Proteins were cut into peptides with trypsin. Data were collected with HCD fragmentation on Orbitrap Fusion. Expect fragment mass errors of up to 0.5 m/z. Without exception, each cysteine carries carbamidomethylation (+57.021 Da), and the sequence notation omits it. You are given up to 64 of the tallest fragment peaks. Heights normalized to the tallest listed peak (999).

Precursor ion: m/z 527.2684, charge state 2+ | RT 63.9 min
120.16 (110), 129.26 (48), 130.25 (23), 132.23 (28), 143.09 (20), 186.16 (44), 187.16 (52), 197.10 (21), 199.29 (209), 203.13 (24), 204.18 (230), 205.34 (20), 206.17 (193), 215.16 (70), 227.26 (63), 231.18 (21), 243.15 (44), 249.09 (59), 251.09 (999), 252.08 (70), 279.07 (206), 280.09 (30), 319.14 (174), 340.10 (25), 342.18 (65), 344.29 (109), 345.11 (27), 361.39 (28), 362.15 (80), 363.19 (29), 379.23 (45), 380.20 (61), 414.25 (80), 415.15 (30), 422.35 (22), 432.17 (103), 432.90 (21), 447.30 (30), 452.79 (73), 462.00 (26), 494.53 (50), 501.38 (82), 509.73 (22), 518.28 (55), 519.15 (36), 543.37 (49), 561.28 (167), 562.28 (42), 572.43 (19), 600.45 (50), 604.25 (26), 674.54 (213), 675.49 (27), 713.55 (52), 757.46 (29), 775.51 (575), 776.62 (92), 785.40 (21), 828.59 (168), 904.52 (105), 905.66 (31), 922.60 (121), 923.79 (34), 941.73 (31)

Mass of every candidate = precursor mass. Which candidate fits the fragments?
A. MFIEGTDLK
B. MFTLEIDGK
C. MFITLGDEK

B - MFTLEIDGK.

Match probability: 0.99
Peak annotations: 120.16 = immonium F, 186.16 = y2-H2O, 187.16 = y2-NH3, 204.18 = y2, 251.09 = a2, 279.07 = b2, 319.14 = y3, 362.15 = b3-H2O, 363.19 = b3-H2O M+1, 380.20 = b3, 414.25 = y4-H2O, 415.15 = y4-H2O M+1, 432.17 = y4, 543.37 = y5-H2O, 561.28 = y5, 562.28 = y5 M+1, 604.25 = b5-H2O, 674.54 = y6, 675.49 = y6 M+1, 757.46 = y7-H2O, 775.51 = y7, 776.62 = y7 M+1, 904.52 = y8-H2O, 905.66 = y8-H2O M+1, 922.60 = y8, 923.79 = y8 M+1